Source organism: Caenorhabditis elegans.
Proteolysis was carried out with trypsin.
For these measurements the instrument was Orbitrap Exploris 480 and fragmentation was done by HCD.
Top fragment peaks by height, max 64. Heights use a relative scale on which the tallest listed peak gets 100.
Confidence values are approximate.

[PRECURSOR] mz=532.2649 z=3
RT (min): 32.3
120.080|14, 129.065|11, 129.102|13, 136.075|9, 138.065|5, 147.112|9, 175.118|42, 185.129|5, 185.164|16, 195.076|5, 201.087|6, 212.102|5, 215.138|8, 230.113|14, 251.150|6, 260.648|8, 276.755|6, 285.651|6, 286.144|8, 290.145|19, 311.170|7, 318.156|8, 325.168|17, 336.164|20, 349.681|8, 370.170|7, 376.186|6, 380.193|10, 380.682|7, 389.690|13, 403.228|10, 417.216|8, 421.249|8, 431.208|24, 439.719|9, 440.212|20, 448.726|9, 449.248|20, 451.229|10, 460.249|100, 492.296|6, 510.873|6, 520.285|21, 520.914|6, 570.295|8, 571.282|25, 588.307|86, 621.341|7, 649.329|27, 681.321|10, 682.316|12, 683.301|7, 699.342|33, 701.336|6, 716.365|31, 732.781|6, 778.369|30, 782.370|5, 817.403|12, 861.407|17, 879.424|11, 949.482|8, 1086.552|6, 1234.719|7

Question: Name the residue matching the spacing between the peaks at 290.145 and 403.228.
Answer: Here the gap is 113.083, a match for leucine or isoleucine (L/I) with its residue mass of 113.084.

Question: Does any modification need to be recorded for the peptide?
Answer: Modifications to report: none.

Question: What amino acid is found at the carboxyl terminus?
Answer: R (arginine).

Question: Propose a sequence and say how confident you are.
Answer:
1. PTHLAEETQQGLDR, secure

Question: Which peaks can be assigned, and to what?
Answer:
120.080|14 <?>, 129.065|11 <?>, 129.102|13 <?>, 136.075|9 <?>, 138.065|5 <?>, 147.112|9 <?>, 175.118|42 <y1>, 185.129|5 <LA internal>, 185.164|16 <?>, 195.076|5 <?>, 201.087|6 <AE internal>, 212.102|5 <TQ-H2O internal>, 215.138|8 <?>, 230.113|14 <TQ internal>, 251.150|6 <HL internal>, 260.648|8 <b5++>, 276.755|6 <?>, 285.651|6 <y5-H2O++>, 286.144|8 <y5-NH3++>, 290.145|19 <y2>, 311.170|7 <?>, 318.156|8 <b3-H2O>, 325.168|17 <b6++>, 336.164|20 <b3>, 349.681|8 <y6-H2O++>, 370.170|7 <?>, 376.186|6 <?>, 380.193|10 <?>, 380.682|7 <b7-H2O++>, 389.690|13 <b7++>, 403.228|10 <y3>, 417.216|8 <?>, 421.249|8 <?>, 431.208|24 <b8-H2O++>, 439.719|9 <?>, 440.212|20 <b8++>, 448.726|9 <?>, 449.248|20 <b4>, 451.229|10 <HLAE internal>, 460.249|100 <y4>, 492.296|6 <?>, 510.873|6 <?>, 520.285|21 <b5>, 520.914|6 <?>, 570.295|8 <y5-H2O>, 571.282|25 <y5-NH3>, 588.307|86 <y5>, 621.341|7 <?>, 649.329|27 <b6>, 681.321|10 <?>, 682.316|12 <?>, 683.301|7 <?>, 699.342|33 <y6-NH3>, 701.336|6 <?>, 716.365|31 <y6>, 732.781|6 <?>, 778.369|30 <b7>, 782.370|5 <?>, 817.403|12 <y7>, 861.407|17 <b8-H2O>, 879.424|11 <b8>, 949.482|8 <?>, 1086.552|6 <?>, 1234.719|7 <?>

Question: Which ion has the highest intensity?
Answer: Peak at m/z 460.249, assigned y4: the last 4 residues (GLDR), charge 1+.

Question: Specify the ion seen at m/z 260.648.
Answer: m/z 260.648 is due to b5++, that is, the first 5 residues (PTHLA), charge 2+.

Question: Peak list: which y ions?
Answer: y1, y2, y3, y4, y5, y6 and y7.

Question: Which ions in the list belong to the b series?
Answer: b3, b4, b5, b6, b7 and b8.